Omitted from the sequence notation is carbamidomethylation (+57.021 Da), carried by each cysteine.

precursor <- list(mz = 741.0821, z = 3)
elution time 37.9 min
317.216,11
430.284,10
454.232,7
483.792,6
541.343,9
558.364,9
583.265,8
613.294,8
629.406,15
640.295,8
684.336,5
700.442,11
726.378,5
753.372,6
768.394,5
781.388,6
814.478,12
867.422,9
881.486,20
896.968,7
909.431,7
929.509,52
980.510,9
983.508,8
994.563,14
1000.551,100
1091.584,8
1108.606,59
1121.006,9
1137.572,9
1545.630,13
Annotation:
- 317.216: y3
- 454.232: int. PEAGV
- 541.343: y5-17
- 558.364: y5
- 629.406: y6
- 700.442: y7
- 814.478: y8
- 881.486: b9
- 929.509: y9
- 983.508: y10-17
- 994.563: b10
- 1000.551: y10
- 1091.584: b11-17
- 1108.606: b11
Best match: IKPEAGVEGLNIADNAAQLIGK
Confidence in the match: 90%
Modified residues: none
Calculated mass: 2220.2114 Da
Mass error: +5.9 ppm
Explained intensity: 72%
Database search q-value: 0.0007
Source protein: Cysteine synthase, chloroplastic/chromoplastic (OASB, P47999)
Organism: Arabidopsis thaliana
Termini: one end was not made by the enzyme

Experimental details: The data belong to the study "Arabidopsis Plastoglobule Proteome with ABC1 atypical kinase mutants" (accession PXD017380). The sample analysed here came from Arabidopsis thaliana. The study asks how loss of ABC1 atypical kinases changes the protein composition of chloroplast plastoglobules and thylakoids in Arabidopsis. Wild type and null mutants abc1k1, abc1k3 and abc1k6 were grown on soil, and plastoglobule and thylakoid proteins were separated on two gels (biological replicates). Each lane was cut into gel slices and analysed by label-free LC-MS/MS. Sample details: strain: Col-0; time: 2.5 weeks growth; medium: soil, 16 hour photoperiod. Enzyme used for proteolysis: trypsin. Instrument = Q Exactive.